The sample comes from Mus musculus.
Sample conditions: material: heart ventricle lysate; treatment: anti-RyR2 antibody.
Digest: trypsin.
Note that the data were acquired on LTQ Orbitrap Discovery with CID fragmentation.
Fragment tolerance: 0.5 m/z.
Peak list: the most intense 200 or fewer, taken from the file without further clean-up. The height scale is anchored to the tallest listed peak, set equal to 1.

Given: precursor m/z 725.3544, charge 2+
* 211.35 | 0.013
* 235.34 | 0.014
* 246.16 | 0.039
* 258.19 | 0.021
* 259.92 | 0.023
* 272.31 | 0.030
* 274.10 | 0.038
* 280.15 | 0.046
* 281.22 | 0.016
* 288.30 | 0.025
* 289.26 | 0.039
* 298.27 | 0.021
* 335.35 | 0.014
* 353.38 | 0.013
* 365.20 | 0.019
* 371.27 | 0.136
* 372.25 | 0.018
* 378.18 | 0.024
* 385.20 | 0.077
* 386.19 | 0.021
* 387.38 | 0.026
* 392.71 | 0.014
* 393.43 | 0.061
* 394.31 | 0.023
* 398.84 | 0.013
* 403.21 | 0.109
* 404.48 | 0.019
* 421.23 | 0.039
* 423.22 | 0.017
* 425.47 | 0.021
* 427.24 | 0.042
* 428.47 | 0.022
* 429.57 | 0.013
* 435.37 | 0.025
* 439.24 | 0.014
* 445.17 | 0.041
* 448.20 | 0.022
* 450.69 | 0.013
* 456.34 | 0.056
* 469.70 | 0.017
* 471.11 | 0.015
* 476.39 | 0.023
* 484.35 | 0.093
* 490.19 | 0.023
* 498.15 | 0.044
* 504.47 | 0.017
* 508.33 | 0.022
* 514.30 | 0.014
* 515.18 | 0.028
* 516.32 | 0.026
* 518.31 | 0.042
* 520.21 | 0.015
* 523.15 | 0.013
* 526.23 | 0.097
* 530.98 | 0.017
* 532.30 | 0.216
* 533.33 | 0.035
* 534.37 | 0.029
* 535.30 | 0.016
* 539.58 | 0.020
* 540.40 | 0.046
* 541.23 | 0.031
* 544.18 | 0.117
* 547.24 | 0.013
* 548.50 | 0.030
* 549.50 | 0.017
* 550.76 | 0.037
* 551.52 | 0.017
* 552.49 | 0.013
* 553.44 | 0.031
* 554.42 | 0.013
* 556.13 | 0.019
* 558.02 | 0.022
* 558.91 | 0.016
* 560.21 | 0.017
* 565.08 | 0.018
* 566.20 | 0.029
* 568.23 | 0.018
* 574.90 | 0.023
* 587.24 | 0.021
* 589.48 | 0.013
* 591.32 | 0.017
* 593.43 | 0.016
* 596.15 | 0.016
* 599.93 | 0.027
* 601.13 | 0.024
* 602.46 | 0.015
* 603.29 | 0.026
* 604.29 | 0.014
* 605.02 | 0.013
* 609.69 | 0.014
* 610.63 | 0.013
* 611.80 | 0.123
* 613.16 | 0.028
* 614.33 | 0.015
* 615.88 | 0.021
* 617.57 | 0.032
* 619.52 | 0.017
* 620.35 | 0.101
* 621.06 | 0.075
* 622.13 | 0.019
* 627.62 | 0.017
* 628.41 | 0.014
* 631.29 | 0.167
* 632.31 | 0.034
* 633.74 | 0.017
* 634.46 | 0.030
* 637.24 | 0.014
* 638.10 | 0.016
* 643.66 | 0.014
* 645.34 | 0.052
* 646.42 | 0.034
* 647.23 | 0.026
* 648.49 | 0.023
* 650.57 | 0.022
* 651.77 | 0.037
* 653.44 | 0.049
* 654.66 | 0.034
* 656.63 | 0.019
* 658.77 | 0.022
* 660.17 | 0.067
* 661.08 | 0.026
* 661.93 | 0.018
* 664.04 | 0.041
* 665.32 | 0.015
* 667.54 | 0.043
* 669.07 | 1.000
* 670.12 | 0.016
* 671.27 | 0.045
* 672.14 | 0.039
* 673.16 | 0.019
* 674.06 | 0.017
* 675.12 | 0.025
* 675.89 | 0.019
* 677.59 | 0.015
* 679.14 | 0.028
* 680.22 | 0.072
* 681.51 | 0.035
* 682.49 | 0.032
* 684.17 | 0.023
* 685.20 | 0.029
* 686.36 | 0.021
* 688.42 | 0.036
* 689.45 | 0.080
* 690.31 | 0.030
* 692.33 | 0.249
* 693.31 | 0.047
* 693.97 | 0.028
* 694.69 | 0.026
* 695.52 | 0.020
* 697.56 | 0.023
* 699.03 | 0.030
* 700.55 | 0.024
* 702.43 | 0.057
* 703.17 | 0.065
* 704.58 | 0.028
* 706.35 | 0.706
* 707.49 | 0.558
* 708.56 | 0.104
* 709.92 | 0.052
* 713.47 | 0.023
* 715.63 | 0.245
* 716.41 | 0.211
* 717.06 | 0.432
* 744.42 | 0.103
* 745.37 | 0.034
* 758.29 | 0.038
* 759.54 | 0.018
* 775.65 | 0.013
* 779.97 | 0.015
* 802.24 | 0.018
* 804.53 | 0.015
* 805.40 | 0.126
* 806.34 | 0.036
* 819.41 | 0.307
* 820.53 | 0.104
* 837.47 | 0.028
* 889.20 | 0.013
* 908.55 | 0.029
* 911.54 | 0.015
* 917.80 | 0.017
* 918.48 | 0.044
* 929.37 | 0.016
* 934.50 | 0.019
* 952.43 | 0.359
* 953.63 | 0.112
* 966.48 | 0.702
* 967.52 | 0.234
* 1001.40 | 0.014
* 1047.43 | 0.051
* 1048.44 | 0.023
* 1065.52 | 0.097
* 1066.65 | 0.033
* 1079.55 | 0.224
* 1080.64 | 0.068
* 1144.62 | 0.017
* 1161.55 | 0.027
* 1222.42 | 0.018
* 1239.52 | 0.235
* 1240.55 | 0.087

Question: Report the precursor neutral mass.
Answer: The value is 1448.694 Da, the product of (m/z − 1.00728) and 2.

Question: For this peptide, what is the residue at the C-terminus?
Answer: Arginine, R.

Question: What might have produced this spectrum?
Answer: LPC[Carbamidomethyl]IFIC[Propionamide]ENNR [fairly high]

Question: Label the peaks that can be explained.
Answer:
y2	289.26
b3	371.27
b3+i	372.25
y3-H2O	385.20
y3	403.21
a4	456.34
b4	484.35
y4	532.30
y4+i	533.33
y9^2	620.35
b5	631.29
b5+i	632.31
y10^2	669.07
y5	706.35
b6	744.42
b6+i	745.37
y6	819.41
y6+i	820.53
b7	918.48
y7	966.48
y7+i	967.52
b8	1047.43
b8+i	1048.44
y8	1079.55
y8+i	1080.64
b9	1161.55
y9	1239.52
y9+i	1240.55

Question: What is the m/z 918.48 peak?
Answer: m/z 918.48 = b7; the first 7 residues (LPCIFIC), charge 1+.

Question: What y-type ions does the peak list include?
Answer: y2, y3, y4, y5, y6, y7, y8, y9 and y10.